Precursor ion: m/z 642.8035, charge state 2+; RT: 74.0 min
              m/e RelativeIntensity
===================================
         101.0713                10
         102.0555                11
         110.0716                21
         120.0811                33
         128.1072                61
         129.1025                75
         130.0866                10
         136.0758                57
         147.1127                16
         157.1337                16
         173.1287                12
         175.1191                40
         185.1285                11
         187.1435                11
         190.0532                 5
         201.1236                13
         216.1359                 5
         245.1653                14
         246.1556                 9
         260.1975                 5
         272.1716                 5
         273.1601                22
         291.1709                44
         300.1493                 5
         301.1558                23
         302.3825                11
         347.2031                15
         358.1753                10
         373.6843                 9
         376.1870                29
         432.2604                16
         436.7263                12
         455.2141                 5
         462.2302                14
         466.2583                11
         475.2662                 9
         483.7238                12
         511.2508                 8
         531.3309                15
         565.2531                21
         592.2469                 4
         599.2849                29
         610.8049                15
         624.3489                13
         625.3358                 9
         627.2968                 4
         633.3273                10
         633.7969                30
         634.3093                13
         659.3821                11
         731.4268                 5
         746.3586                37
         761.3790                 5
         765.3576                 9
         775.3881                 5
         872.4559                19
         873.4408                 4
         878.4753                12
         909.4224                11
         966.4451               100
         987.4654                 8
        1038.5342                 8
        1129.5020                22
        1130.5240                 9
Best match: (+42.01)-LYGYFHDATR, probability 99%
Modified residues: acetylation on the N-terminus; Molecular formula: C60H81N15O17; Monoisotopic mass: 1283.5935 Da; Explained intensity: 56%; Cleavages seen: 8 of 9; Observed mass: 1283.592 Da; Residues whose order the peaks leave open: A8-T9
Labelled peaks:
| m/z | ion |
|---|---|
| 175.1191 | y1 |
| 347.2031 | y3 |
| 462.2302 | y4 |
| 599.2849 | y5 |
| 300.1493 | y5++ |
| 746.3586 | y6 |
| 373.6843 | y6++ |
| 909.4224 | y7 |
| 455.2141 | y7++ |
| 966.4451 | y8 |
| 483.7238 | y8++ |
| 1129.5020 | y9 |
| 565.2531 | y9++ |
| 376.1870 | b3 |
| 301.1558 | b2-H2O |
| 358.1753 | b3-H2O |
| 128.1072 | a1 |
| 291.1709 | a2 |
| 633.7969 | prec-H2O++ |
| 110.0716 | H immonium |
| 120.0811 | F immonium |
| 136.0758 | Y immonium |

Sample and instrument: Source species: Homo sapiens. Recorded for this sample: material: cultured breast cancer cells. Proteolysis: trypsin. Note that fragmentation was by HCD.